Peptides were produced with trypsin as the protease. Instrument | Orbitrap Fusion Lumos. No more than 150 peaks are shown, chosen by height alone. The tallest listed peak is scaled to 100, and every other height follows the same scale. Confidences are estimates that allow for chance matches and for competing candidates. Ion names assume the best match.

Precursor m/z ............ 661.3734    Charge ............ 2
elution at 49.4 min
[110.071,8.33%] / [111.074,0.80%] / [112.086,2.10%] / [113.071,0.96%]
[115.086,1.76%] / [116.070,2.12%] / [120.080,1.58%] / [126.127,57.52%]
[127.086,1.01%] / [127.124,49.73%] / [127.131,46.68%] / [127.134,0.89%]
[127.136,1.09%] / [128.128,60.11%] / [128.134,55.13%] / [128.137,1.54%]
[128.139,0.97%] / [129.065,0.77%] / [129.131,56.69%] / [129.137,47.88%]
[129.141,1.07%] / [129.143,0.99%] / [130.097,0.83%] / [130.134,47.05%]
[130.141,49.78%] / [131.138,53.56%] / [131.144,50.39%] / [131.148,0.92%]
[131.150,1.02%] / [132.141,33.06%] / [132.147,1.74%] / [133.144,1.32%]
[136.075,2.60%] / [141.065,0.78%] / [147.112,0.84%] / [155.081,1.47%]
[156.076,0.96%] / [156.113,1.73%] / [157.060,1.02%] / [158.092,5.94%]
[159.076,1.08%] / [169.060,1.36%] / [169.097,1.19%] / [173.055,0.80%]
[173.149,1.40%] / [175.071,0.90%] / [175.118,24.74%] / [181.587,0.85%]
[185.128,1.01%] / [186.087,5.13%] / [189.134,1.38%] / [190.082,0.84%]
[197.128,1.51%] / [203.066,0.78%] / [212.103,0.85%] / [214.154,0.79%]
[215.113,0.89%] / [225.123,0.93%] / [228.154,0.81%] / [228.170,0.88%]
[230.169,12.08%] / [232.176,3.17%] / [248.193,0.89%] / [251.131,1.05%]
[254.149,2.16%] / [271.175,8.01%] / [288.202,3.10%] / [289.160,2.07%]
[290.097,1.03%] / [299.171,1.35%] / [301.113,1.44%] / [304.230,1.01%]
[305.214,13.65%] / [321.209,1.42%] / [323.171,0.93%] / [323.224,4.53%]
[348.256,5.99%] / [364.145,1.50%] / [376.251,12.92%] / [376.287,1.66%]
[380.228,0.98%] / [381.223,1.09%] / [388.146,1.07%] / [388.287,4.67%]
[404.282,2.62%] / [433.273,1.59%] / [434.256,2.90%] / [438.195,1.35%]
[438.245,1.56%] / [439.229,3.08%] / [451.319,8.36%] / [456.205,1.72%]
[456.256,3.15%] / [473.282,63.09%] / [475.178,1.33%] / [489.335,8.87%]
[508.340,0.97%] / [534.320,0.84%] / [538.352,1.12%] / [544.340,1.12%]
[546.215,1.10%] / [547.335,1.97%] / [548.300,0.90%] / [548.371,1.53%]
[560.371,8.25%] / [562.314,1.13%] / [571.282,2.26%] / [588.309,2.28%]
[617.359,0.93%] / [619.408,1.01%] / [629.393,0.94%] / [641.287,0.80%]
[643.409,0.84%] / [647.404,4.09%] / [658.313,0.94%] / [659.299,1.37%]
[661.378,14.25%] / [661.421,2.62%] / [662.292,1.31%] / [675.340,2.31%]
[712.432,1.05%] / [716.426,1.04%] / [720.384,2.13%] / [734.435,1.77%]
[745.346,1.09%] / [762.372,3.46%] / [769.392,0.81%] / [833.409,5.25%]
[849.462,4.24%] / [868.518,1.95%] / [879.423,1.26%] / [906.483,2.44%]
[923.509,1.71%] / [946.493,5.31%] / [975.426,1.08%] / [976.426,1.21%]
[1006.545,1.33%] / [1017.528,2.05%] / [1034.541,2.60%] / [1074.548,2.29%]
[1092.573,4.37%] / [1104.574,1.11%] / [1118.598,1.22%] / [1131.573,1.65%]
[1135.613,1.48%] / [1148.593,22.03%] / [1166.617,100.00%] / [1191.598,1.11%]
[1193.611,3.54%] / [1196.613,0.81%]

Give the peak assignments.
y1+ +R = 175.118, y2+ +L = 288.202, y4+ +GQ = 473.282, y5+ +D = 588.309, y6+ +S = 675.340, y7+ +S = 762.372, y8+ +A = 833.409, y9+ +L = 946.493, b1+ +[+304.2071]-A = 376.251, b2+ +L = 489.335, b3+ +A = 560.371, b4+ +S = 647.404, b5+ +S = 734.435, b6+ +D = 849.462, b7+ +G = 906.483, b8+ +Q = 1034.541, y1-NH3+ = 158.092, y2-NH3+ = 271.175, y4-NH3+ = 456.256, y5-NH3+ = 571.282, y6-NH3+ = 658.313, y7-NH3+ = 745.346, b4-H2O+ = 629.393, b5-H2O+ = 716.426, a1+ = 348.256, a4+ = 619.408, a8+ = 1006.545, int SSD = 290.097, int GQL = 299.171, int DGQ = 301.113, int SDGQ = 388.146, imm(R-NH3) = 112.086, cleaved tag = 305.214, reporter ion = 126.127, reporter ion = 127.124, reporter ion = 127.131, reporter ion = 127.134, reporter ion = 127.136, reporter ion = 128.128, reporter ion = 128.134, reporter ion = 128.137, reporter ion = 128.139, reporter ion = 129.131, reporter ion = 129.137, reporter ion = 129.141, reporter ion = 129.143, reporter ion = 130.134, reporter ion = 130.141, reporter ion = 131.138, reporter ion = 131.144, reporter ion = 131.148, reporter ion = 131.150, reporter ion = 132.141, reporter ion = 132.147, reporter ion = 133.144

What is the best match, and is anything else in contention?
[+304.2071]-ALASSDGQLR (prob. 99%)

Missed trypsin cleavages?
Zero missed sites.

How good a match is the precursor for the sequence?
Theory gives m/z 661.3734; the error is then 0.0 ppm.

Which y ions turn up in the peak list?
y1, y2, y4, y5, y6, y7, y8 and y9.

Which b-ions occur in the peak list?
b1, b2, b3, b4, b5, b6, b7 and b8.